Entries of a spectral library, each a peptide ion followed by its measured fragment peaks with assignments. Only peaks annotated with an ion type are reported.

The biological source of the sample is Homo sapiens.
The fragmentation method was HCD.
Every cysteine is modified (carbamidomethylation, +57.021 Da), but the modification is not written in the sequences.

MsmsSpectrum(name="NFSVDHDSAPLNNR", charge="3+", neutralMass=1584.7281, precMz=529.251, mz=[110.072, 120.081, 159.113, 175.119, 187.108, 225.099, 234.124, 245.092, 253.093, 262.118, 272.135, 289.162, 307.174, 368.120, 386.180, 399.657, 403.205, 439.192, 455.149, 512.252, 516.289, 560.759, 569.766, 596.317, 613.342, 619.300, 653.811, 662.815, 684.382, 736.348, 736.852, 771.411, 798.304, 885.341, 886.441, 973.406, 1023.501, 1138.520], height=[12, 34, 5, 5, 3, 4, 55, 6, 15, 12, 3, 4, 41, 7, 3, 3, 28, 4, 3, 19, 27, 4, 16, 7, 100, 7, 7, 48, 12, 7, 8, 33, 2, 3, 26, 3, 5, 4], label=["immonium H", "immonium F", "int SV-CO", "y1", "int SV", "int DH-CO", "a2", "b2-NH3", "int DH", "b2", "y2-NH3", "y2", "y5^2", "int DHD", "y3-NH3", "b7-NH3^2", "y3", "int SVDH", "int DHDS", "y9^2", "y4", "y10-H2O^2", "y10^2", "y5-NH3", "y5", "y11^2", "y12-H2O^2", "y12^2", "y6", "y13^2", "y13^2 iso1", "y7", "b7-NH3", "b8-NH3", "y8", "b9", "y9", "y10"])
Conf.: near certain

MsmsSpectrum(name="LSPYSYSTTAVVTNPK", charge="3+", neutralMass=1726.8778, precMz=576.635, mz=[129.103, 130.087, 136.076, 143.118, 145.097, 147.113, 167.082, 171.113, 171.150, 173.093, 173.129, 185.092, 199.144, 201.124, 216.098, 223.108, 226.155, 227.139, 233.129, 244.166, 251.103, 261.124, 330.145, 341.182, 348.156, 358.209, 442.231, 459.257, 511.220, 530.257, 540.314, 558.326, 657.394, 693.324, 728.431, 829.482, 930.526], height=[13, 6, 21, 13, 7, 10, 8, 6, 13, 8, 45, 6, 8, 44, 3, 8, 18, 3, 35, 73, 9, 21, 17, 17, 18, 22, 9, 68, 8, 3, 4, 100, 78, 4, 30, 8, 3], label=["y1-H2O", "y1-NH3", "immonium Y", "int AV-CO", "int TA-CO", "y1", "int SP-H2O", "int AV", "int VV-CO", "int TA", "a2", "int SP", "int VV", "b2", "int TN", "int YS-CO", "y2-H2O", "y2-NH3", "int PY-CO", "y2", "int YS", "int PY", "int SPY-H2O", "y3-NH3", "int SPY", "y3", "y4-NH3", "y4", "int PYSY", "b5-H2O", "y5-H2O", "y5", "y6", "b6-H2O", "y7", "y8", "y9"])
Conf.: near certain

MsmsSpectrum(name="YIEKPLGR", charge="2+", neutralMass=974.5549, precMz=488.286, mz=[136.076, 175.120, 183.150, 211.145, 215.140, 232.140, 240.135, 243.135, 249.161, 258.146, 277.156, 285.691, 341.207, 345.225, 350.212, 406.198, 406.754, 424.268, 425.249, 442.279, 479.279, 479.778, 570.374, 681.405, 699.418, 812.499], height=[30, 5, 2, 2, 2, 2, 26, 3, 87, 5, 27, 4, 11, 2, 11, 8, 19, 1, 2, 73, 3, 4, 32, 7, 100, 6], label=["immonium Y", "y1", "int PL-CO", "int PL", "int IE-CO", "y2", "int EK-H2O", "int IE", "a2", "int EK", "b2", "y5^2", "y6-H2O^2", "y3", "y6^2", "b3", "y7^2", "y4-H2O", "y4-NH3", "y4", "p-H2O^2", "p-NH3^2", "y5", "y6-H2O", "y6", "y7"])
Conf.: near certain

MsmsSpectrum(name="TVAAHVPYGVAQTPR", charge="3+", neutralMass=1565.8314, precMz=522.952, mz=[110.072, 136.076, 143.119, 171.113, 173.129, 175.120, 200.104, 201.124, 209.140, 233.130, 237.136, 255.146, 261.124, 272.174, 280.142, 308.172, 373.221, 379.210, 439.732, 452.264, 480.258, 483.271, 484.254, 494.764, 501.280, 551.331, 555.292, 561.318, 572.317, 579.327, 671.383, 683.865, 728.408, 891.470, 896.464, 988.525, 995.534, 1087.595], height=[11, 6, 6, 9, 90, 8, 4, 22, 5, 9, 9, 8, 4, 10, 56, 6, 17, 39, 4, 6, 17, 6, 6, 5, 28, 8, 4, 4, 76, 44, 7, 9, 35, 9, 25, 100, 6, 8], label=["immonium H", "immonium Y", "int VA-CO", "int VA", "a2", "y1", "int AQ", "b2", "int HV-CO", "int PY-CO", "int HV", "y2-NH3", "int PY", "y2", "int AAH", "int AHV", "y3", "int VAAH", "b9-H2O^2", "a5", "b5", "y4-H2O", "y4-NH3", "y9^2", "y4", "a6", "y5-NH3", "b6-H2O", "y5", "b6", "y6", "y13^2", "y7", "y8", "b9", "y9", "b10", "y10"])
Conf.: near certain

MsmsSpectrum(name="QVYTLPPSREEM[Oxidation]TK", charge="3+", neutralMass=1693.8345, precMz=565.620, mz=[129.103, 130.087, 136.076, 147.113, 187.144, 200.140, 210.124, 211.108, 215.139, 228.135, 237.124, 247.108, 248.161, 265.119, 373.188, 374.171, 465.237, 474.236, 475.220, 497.239, 513.765, 536.758, 545.765, 559.616, 570.306, 587.323, 602.307, 652.830, 702.367, 725.358, 734.363, 929.464, 993.469, 1026.527, 1090.521], height=[20, 9, 67, 11, 12, 38, 23, 6, 4, 12, 12, 19, 5, 13, 4, 4, 4, 5, 8, 8, 34, 10, 100, 23, 6, 6, 20, 9, 12, 4, 21, 6, 15, 11, 19], label=["y1-H2O", "y1-NH3", "immonium Y", "y1", "int TL-CO", "a2", "b2-H2O", "b2-NH3", "int TL", "b2", "int YT-CO", "int YT-H2O", "y2", "int YT", "b3-H2O", "b3-NH3", "y8-CH4SO^2", "b4-H2O", "b4-NH3", "y8^2", "y9-CH4SO^2", "y9-H2O^2", "y9^2", "p-H2O^3", "y10-CH4SO^2", "b5-H2O", "y10^2", "y11^2", "y12-CH4SO^2", "y12-H2O^2", "y12^2", "y8-CH4SO", "y8", "y9-CH4SO", "y9"])
Conf.: near certain

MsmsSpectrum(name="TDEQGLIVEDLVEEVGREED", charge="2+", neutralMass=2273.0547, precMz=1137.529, mz=[189.086, 217.082, 286.139, 299.170, 346.124, 358.160, 430.156, 513.193, 531.203, 605.250, 616.295, 626.278, 644.286, 704.319, 833.354, 962.398, 1061.464, 1174.547, 1289.584, 1418.625, 1517.693, 1630.775], height=[12, 19, 36, 8, 21, 13, 14, 8, 15, 39, 7, 7, 31, 22, 22, 21, 15, 17, 35, 40, 100, 67], label=["a2", "b2", "int EVG", "int QGL", "b3", "int EDL", "int DEQG", "b5-H2O", "b5", "y5", "a6", "b6-H2O", "b6", "y6", "y7", "y8", "y9", "y10", "y11", "y12", "y13", "y14"])
Conf.: near certain